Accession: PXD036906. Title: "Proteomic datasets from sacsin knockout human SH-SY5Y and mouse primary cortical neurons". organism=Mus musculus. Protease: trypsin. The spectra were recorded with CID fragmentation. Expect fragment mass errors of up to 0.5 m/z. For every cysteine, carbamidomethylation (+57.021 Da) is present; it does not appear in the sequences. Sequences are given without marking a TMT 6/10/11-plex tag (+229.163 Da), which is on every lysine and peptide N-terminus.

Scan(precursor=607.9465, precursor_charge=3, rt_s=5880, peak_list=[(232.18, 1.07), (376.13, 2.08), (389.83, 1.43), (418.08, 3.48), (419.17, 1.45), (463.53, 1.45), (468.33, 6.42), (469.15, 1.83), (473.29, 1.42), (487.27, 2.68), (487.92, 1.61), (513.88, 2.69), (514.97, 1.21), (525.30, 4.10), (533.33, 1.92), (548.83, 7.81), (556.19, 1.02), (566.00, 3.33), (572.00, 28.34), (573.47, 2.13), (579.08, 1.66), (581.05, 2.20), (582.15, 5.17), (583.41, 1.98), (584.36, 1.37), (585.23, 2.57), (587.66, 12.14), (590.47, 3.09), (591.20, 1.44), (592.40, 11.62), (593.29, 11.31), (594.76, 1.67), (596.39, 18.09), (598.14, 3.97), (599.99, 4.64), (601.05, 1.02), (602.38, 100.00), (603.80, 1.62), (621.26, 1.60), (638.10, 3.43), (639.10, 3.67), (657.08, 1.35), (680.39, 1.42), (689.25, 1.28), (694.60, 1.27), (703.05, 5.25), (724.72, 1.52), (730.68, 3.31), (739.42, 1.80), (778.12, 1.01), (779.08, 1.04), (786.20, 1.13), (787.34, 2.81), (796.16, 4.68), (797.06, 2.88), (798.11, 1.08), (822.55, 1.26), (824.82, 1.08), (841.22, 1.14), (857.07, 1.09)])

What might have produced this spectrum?
FICDCTGTGYWGR (confidence 99%)

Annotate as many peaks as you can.
y3 418.08, y4 581.05, b8++ 592.40, y5 638.10, y7 796.16, y7 isotope 797.06

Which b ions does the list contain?
b8.

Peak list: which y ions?
y3, y4, y5 and y7.